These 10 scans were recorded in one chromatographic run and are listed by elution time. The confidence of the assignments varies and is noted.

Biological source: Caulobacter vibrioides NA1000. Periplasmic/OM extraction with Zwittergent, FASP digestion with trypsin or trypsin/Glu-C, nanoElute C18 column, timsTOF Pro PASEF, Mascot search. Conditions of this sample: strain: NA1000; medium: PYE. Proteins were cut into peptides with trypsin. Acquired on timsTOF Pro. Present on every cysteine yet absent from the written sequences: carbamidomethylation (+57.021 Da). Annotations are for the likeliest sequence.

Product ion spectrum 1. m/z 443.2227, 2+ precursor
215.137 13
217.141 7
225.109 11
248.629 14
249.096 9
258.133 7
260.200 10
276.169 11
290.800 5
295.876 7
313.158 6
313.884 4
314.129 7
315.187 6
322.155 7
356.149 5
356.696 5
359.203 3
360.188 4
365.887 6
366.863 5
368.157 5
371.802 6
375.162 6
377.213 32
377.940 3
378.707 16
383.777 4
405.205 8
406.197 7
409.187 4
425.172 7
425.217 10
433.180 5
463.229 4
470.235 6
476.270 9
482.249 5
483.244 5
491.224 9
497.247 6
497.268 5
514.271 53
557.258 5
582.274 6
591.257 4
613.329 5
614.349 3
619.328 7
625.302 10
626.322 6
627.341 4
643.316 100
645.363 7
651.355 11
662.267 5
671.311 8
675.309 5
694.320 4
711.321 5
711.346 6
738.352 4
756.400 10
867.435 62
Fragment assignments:
276.169,y2 +TR
377.213,y3 +T
514.271,y4 +H
643.316,y5 +E
756.400,y6 +L
378.707,y6^2
711.321,b6
359.203,y3-H2O
360.188,y3-NH3
497.247,y4-NH3
625.302,y5-H2O
313.158,y5-H2O^2
491.224,b4-H2O
215.137,a2
368.157,int(EHT)
Call: ELEHTTR - 99%
Calculated monoisotopic mass: 884.4352 Da

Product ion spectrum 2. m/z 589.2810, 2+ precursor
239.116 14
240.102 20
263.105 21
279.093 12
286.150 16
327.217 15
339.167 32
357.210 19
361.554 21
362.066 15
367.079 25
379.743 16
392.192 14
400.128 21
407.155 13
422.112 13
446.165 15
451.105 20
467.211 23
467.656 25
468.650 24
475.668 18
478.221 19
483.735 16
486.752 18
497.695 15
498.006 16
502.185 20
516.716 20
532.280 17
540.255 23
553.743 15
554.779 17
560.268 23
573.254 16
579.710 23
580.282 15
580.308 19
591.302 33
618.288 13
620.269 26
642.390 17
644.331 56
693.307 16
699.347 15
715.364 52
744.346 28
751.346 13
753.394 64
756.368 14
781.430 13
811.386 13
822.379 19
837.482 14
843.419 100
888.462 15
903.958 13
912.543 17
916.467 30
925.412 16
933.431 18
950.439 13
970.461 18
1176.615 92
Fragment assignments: no assignments
Call: no peptide assigned

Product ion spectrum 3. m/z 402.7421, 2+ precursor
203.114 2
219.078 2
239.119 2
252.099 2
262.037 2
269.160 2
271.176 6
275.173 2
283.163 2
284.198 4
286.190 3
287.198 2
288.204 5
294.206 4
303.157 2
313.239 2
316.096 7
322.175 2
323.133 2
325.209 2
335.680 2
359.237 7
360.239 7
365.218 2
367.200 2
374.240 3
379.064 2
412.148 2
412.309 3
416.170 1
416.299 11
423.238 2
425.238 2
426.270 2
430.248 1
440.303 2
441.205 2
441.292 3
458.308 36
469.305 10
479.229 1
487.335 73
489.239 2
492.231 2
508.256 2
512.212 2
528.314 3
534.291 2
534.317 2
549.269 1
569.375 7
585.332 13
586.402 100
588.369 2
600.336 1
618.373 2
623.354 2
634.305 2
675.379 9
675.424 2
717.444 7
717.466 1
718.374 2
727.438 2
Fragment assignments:
416.299,y3 +LRK
487.335,y4 +A
586.402,y5 +V
717.444,y6 +M
219.078,b2 +SM
286.190,y2-NH3
569.375,y5-NH3
284.198,int(VAL)
Call: SMVALRK - 60%

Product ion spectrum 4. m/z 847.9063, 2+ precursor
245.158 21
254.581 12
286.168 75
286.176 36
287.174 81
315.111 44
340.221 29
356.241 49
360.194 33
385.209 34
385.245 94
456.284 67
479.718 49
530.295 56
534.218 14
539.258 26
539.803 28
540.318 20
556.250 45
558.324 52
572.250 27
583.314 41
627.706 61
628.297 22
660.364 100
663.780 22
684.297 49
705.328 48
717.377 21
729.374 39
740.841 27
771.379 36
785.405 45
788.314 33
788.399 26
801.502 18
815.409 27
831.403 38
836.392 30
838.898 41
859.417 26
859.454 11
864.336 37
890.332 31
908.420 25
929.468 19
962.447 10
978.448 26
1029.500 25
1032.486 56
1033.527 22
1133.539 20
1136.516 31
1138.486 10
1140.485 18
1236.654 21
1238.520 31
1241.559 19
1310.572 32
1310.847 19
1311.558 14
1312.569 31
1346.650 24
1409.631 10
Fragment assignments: no assignments
Call: unknown

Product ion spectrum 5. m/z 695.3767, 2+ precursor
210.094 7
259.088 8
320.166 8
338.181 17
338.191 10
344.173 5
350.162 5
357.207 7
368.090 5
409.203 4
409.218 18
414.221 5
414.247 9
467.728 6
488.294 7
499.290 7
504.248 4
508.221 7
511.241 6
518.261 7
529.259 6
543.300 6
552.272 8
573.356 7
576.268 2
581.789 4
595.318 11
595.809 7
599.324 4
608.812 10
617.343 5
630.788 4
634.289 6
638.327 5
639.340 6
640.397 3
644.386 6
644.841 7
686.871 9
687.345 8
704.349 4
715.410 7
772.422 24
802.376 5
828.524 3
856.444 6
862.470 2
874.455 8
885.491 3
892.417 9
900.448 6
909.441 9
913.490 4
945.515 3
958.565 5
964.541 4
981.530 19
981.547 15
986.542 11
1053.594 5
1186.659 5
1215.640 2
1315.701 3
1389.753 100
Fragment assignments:
414.247,y4
981.530,y9
595.318,y11^2 +HA
338.181,b3 +SLH
409.218,b4 +A
1215.640,b12
320.166,b3-H2O
599.324,b12-H2O^2
686.871,p-NH3^2
1389.753,p
Call: SLHAPDELLPAAR - 65%

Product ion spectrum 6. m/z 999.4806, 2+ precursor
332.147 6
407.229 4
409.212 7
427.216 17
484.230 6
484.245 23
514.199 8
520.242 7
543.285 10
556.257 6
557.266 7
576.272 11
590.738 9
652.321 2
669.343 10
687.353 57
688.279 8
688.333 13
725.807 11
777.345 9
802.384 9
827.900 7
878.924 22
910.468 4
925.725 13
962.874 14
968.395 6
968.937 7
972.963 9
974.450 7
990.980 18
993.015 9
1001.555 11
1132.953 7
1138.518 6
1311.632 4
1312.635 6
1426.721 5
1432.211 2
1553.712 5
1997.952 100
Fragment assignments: no assignments
Call: no reliable match

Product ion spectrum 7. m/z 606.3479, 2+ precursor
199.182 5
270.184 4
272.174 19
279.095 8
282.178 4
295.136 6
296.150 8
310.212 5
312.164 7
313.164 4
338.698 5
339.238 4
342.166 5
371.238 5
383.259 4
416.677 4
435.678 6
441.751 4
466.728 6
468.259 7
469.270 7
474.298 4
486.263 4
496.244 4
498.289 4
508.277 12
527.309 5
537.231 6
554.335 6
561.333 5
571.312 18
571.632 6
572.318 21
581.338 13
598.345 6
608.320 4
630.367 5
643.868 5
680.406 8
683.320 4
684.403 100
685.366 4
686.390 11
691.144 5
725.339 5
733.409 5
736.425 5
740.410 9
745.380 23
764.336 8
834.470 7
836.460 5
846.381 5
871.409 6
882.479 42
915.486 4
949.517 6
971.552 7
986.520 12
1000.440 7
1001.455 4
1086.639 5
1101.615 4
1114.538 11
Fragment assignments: no assignments
Call: no peptide assigned

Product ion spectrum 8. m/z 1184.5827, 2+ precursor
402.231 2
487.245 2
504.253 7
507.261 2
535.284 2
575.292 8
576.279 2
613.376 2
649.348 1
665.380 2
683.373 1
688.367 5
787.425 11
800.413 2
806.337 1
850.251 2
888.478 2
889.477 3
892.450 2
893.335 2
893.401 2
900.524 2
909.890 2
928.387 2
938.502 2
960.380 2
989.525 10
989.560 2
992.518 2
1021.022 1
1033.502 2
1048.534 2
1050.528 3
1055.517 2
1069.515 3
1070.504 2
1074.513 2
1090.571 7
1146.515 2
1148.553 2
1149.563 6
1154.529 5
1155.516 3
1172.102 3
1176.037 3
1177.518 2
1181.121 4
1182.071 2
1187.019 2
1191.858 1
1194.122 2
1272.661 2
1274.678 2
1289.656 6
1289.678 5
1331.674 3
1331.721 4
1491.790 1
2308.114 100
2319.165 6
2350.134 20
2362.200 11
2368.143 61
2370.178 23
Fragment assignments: no assignments
Call: unidentified

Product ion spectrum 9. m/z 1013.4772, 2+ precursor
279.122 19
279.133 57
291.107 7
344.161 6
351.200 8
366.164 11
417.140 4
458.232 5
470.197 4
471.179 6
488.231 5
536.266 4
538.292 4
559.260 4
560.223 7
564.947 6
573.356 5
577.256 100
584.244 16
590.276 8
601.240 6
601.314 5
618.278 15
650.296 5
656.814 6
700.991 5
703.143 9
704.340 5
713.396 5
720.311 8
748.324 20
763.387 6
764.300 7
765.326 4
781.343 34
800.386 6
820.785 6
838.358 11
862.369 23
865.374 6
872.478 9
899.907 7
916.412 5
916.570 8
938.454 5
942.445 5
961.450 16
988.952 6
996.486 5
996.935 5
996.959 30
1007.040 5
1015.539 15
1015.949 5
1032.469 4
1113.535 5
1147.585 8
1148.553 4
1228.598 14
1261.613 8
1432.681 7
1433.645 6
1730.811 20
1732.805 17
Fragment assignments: no assignments
Call: unknown

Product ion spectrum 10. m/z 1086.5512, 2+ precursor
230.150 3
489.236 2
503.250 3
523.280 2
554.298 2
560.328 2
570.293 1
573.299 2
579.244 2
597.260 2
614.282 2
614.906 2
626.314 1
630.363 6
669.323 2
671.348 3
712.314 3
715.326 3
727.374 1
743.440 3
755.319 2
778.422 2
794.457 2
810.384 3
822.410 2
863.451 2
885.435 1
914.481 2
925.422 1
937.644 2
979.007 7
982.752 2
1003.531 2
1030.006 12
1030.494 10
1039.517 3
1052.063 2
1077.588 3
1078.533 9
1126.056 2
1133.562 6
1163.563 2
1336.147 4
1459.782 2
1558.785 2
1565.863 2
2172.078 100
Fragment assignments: no assignments
Call: no peptide assigned